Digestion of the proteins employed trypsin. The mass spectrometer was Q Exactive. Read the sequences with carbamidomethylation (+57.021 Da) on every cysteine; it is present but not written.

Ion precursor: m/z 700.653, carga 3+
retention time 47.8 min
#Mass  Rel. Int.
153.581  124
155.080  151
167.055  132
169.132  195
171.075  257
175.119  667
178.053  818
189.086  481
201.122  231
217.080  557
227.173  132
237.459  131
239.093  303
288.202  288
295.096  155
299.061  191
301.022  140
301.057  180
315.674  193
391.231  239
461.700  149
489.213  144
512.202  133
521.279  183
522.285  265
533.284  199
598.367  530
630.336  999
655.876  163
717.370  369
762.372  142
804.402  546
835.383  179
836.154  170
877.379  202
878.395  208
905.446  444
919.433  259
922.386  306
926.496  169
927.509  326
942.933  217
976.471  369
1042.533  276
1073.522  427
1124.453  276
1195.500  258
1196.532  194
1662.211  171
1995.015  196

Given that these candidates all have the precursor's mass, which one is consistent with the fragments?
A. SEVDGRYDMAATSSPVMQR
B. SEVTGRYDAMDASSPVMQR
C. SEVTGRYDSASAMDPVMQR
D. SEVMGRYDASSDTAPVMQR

Candidate A. Matched b and y fragment ions: 14 for A, 7 for B, 5 for C and 5 for D.

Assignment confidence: 99%
Marked peaks: y1 at 175.119; a2 at 189.086; b2 at 217.080; y5++ at 315.674; b8++ at 461.700; y4 at 533.284; y5 at 630.336; y6 at 717.370; y7 at 804.402; y15++ at 835.383; y8 at 905.446; b8 at 922.386; y9 at 976.471; b10 at 1124.453; b11 at 1195.500